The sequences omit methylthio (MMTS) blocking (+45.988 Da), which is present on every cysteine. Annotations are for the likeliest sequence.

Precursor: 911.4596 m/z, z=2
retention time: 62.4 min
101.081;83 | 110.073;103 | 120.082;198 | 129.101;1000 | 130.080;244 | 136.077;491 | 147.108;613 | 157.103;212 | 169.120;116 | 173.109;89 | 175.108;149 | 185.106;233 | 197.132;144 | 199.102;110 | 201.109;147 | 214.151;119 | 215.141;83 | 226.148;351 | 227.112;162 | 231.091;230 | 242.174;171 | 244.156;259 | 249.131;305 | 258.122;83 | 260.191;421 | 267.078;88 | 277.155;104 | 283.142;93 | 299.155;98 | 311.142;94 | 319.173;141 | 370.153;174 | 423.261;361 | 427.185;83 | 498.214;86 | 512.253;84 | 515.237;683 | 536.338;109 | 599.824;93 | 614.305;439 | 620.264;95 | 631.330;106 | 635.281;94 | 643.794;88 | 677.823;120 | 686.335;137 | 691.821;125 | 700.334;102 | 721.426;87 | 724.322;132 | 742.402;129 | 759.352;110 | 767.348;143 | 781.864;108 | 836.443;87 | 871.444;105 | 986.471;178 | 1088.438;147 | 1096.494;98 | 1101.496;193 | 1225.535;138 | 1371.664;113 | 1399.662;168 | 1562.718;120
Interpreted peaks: 129.10 (y1-H2O), 136.08 (imm. Y), 423.26 (y3), 498.21 (b4-NH3), 515.24 (b4), 614.31 (b5), 635.28 (b11-NH3++), 643.79 (b11++), 691.82 (b12-NH3++), 700.33 (b12++), 721.43 (y6), 742.40 (b6), 781.86 (b13++), 871.44 (b7), 986.47 (b8), 1101.50 (b9), 1371.66 (a12), 1399.66 (b12), 1562.72 (b13)
ID: RGWDVKEDDNALYIK
Match confidence: near certain, 99%
Chemical formula: C81H124N22O26
Theoretical neutral mass: 1820.9057 Da
Intensity explained: 40%
Bonds covered: 9 of 14
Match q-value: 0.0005
Organism: Solanum tuberosum
Observed mass: 1820.905 Da
Order taken from the database: R1-D4, N10-A11, I14-K15

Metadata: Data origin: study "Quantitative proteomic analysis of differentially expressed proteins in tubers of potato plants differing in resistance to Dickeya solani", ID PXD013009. Biological source: Solanum tuberosum. Sample conditions: material: tuber tissue. Protease used: trypsin. The spectra were recorded on Q Exactive.